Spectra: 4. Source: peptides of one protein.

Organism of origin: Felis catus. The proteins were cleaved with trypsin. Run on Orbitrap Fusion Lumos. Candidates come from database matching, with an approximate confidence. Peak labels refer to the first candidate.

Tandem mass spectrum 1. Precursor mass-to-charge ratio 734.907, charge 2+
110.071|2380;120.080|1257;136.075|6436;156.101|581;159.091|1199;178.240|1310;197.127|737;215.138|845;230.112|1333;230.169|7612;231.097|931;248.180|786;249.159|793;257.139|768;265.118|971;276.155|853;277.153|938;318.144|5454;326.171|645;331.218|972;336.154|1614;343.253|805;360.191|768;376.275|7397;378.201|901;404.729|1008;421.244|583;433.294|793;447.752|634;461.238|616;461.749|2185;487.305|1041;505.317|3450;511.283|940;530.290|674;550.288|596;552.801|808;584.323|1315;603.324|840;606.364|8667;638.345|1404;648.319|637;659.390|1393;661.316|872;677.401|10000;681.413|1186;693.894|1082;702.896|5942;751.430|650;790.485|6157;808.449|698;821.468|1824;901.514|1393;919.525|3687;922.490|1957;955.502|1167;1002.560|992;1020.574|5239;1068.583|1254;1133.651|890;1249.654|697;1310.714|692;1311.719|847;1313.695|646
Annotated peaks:
* 136.075 = Y immonium
* 197.127 = int(LT-H2O)
* 215.138 = int(LT)
* 230.169 = tag ion
* 231.097 = int(TE)
* 249.159 = int(YL-CO)
* 265.118 = int(TY)
* 277.153 = int(YL)
* 318.144 = b3-H2O
* 336.154 = b3
* 360.191 = int(TYL-H2O)
* 376.275 = y1
* 378.201 = int(TYL)
* 487.305 = y2-H2O
* 505.317 = y2
* 550.288 = b5
* 606.364 = y3
* 659.390 = y4-H2O
* 661.316 = b6-H2O
* 677.401 = y4
* 790.485 = y5
* 901.514 = y6-H2O
* 919.525 = y6
* 1002.560 = y7-H2O
* 1020.574 = y7
* 1133.651 = y8
Peptide matches:
#1 ATYLTELATEK[TMT6plex]: 99%

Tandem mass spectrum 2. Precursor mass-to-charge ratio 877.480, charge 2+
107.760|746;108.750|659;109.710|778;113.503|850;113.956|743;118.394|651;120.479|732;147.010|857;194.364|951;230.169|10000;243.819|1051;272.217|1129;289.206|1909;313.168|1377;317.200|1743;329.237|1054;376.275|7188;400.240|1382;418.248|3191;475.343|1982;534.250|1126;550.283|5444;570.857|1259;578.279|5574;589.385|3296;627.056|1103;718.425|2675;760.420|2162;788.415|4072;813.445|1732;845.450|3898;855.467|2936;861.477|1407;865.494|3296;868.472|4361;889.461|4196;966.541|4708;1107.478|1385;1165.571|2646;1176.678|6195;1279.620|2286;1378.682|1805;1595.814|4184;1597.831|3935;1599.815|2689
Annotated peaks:
* 230.169 = tag ion
* 289.206 = a1
* 317.200 = b1
* 376.275 = y1
* 400.240 = b2-H2O
* 418.248 = b2
* 475.343 = y2
* 550.283 = a3
* 578.279 = b3
* 589.385 = y3
* 718.425 = y4
* 760.420 = a5
* 788.415 = b5
* 865.494 = y5
* 868.472 = precursor-H2O^2+
* 889.461 = b6
* 966.541 = y6
* 1165.571 = b8
* 1176.678 = y8
* 1279.620 = b9
* 1378.682 = b10
Peptide matches:
#1 [TMT6plex]-STC[Carbamidomethyl]PLTFENVK[TMT6plex]: 99%

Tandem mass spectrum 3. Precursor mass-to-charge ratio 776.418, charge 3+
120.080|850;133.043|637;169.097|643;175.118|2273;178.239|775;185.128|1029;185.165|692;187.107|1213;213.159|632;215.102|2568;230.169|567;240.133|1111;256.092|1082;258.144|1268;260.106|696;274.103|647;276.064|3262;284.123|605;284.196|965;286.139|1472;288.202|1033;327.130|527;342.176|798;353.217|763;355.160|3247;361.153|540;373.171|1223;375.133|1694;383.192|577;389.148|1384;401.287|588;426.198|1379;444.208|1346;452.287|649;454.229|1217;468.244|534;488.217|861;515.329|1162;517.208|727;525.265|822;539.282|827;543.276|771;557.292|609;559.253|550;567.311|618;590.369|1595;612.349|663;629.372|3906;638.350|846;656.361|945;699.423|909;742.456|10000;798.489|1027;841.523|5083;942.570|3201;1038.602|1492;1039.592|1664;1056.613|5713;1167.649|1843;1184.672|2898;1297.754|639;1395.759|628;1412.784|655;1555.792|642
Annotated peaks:
* 133.043 = C(cam) immonium
* 175.118 = y1
* 185.128 = int(AL)
* 185.165 = int(LV-CO)
* 187.107 = a2
* 213.159 = int(LV)
* 215.102 = b2
* 256.092 = int(DAS-H2O)
* 258.144 = a3
* 260.106 = int(VC[Carbamidomethyl])
* 274.103 = int(DAS)
* 276.064 = int(C[Carbamidomethyl]D)
* 284.196 = int(VAL)
* 286.139 = b3
* 288.202 = y2
* 342.176 = int(INN)
* 355.160 = b4-H2O
* 373.171 = b4
* 375.133 = int(VC[Carbamidomethyl]D)
* 389.148 = int(C[Carbamidomethyl]DL)
* 401.287 = y3
* 454.229 = b5-H2O
* 488.217 = int(LVC[Carbamidomethyl]D)
* 515.329 = y4
* 517.208 = int(C[Carbamidomethyl]DLQ)
* 525.265 = b6-H2O
* 543.276 = b6
* 612.349 = y5-NH3
* 629.372 = y5
* 638.350 = b7-H2O
* 656.361 = b7
* 742.456 = y6
* 841.523 = y7
* 942.570 = y8
* 1038.602 = y9-H2O
* 1039.592 = y9-NH3
* 1056.613 = y9
* 1167.649 = y10-NH3
* 1184.672 = y10
* 1297.754 = y11
* 1395.759 = y12-NH3
* 1412.784 = y12
* 1555.792 = y13-NH3
Peptide matches:
#1 VDASVALVC[Carbamidomethyl]DLQNTVINNLIR: 99%

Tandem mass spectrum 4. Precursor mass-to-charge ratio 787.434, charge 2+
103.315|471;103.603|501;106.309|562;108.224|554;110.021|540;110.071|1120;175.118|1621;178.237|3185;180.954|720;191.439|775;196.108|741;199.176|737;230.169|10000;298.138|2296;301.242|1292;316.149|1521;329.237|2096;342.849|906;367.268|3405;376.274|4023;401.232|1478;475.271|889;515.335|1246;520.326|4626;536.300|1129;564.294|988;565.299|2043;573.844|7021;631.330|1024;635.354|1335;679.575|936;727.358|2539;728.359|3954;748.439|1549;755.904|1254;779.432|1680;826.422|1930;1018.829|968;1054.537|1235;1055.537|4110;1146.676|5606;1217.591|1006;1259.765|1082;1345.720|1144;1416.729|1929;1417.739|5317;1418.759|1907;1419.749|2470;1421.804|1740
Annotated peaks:
* 230.169 = tag ion
* 376.274 = y1
* 401.232 = b2
* 520.326 = y3
* 536.300 = a3
* 564.294 = b3
* 635.354 = y4
* 727.358 = b4
* 748.439 = y5
* 826.422 = b5
* 1054.537 = b7
Peptide matches:
#1 [TMT6plex]-GNYYVIN[Deamidated]GSK[TMT6plex]: 99%

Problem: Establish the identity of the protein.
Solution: Short/branched chain specific acyl-CoA dehydrogenase, mitochondrial (ACADSB, A0ABI7X857).

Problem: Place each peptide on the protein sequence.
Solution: VDASVALVCDLQNTVINNLIR (167-187), ATYLTELATEK (196-206), GNYYVINGSK (232-241), STCPLTFENVK (295-305).

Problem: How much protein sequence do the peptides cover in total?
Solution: Covered residues: 53/468 (11%).